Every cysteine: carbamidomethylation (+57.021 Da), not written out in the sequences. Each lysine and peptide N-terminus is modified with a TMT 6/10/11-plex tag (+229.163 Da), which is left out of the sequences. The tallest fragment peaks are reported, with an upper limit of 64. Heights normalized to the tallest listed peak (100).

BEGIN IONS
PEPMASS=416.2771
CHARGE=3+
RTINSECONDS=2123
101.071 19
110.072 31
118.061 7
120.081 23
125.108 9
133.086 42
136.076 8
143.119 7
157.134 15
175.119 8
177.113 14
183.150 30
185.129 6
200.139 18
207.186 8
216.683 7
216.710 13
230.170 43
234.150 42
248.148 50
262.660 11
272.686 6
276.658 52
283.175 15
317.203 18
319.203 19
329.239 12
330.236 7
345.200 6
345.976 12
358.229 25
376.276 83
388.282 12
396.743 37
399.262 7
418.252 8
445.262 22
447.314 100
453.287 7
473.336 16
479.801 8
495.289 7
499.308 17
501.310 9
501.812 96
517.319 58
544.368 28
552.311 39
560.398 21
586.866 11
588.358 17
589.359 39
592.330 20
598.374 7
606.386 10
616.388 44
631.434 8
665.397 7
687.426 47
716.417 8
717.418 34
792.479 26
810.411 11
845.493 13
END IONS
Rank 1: VTSVALAK - firm
Elemental formula: C51[13C]8H105N11[15N]2O15 | Mass error: +2.6 ppm | Backbone bonds with an ion: 6 of 7 | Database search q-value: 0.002 | Precursor neutral mass: 1245.809 Da
What each peak is:
230.170,tag ion
329.239,b1
376.276,y1
447.314,y2
499.308,b3-18
517.319,b3
560.398,y3
598.374,b4-18
616.388,b4
631.434,y4
687.426,b5

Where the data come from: Sample species: Rattus norvegicus. Sample conditions: material: adenohypophysis; multiplexed conditions: negative control and GnRH (gonadorelin) treated. Peptides were produced with trypsin as the protease. Fragmentation: HCD; instrument: Q Exactive HF.